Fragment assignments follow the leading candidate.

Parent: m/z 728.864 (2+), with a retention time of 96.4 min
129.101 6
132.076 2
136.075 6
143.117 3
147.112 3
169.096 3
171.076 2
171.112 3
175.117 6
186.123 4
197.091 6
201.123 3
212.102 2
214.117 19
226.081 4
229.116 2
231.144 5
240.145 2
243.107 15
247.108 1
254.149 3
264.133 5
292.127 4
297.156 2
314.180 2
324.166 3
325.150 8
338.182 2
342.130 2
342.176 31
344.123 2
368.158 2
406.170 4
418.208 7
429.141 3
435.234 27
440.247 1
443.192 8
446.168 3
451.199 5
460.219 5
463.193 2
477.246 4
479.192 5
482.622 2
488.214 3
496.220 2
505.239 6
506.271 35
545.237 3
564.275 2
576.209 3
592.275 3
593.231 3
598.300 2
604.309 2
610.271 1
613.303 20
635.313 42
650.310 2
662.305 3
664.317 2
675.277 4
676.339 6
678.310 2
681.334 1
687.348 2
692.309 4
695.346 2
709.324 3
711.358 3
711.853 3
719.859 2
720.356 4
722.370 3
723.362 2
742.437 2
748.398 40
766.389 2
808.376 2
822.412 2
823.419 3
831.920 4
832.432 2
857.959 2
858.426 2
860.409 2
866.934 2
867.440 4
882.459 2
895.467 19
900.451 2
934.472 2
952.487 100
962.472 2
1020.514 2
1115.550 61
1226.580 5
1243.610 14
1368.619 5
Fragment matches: {"136.075": "Imm-Y", "169.096": "internal AP", "175.117": "y1", "186.123": "a2", "197.091": "b2-NH3", "214.117": "b2", "243.107": "internal NQ", "264.133": "internal QY-CO", "292.127": "internal QY", "314.180": "a3", "324.166": "b3-H2O", "325.150": "b3-NH3", "338.182": "y2", "342.176": "b3", "368.158": "internal YGF", "406.170": "internal NQY", "418.208": "y3-NH3", "435.234": "y3", "463.193": "internal NQYG", "477.246": "a4", "488.214": "b4-NH3", "496.220": "internal QYGF", "505.239": "b4", "506.271": "y4", "545.237": "b5-NH3", "613.303": "y10-H2O++", "635.313": "y5", "681.334": "a6", "692.309": "b6-NH3", "709.324": "b6", "719.859": "precursor-H2O++", "720.356": "precursor-NH3++", "748.398": "y6", "822.412": "b7", "895.467": "y7", "934.472": "y8-H2O", "952.487": "y8", "1115.550": "y9", "1226.580": "y10-NH3", "1243.610": "y10"}
Assignment: VNQYGFIEAPYR [very high, 99%]
PTMs: none | Molecular formula: C68H97N17O19 | Calculated monoisotopic mass: 1455.7147 Da | Intensity explained: 76% | Bonds covered: 10 of 11 | Observed mass: 1455.713 Da

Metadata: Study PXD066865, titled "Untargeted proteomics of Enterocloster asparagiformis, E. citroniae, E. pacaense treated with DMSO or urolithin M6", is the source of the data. The protease used was trypsin. MS instrument: Orbitrap Fusion.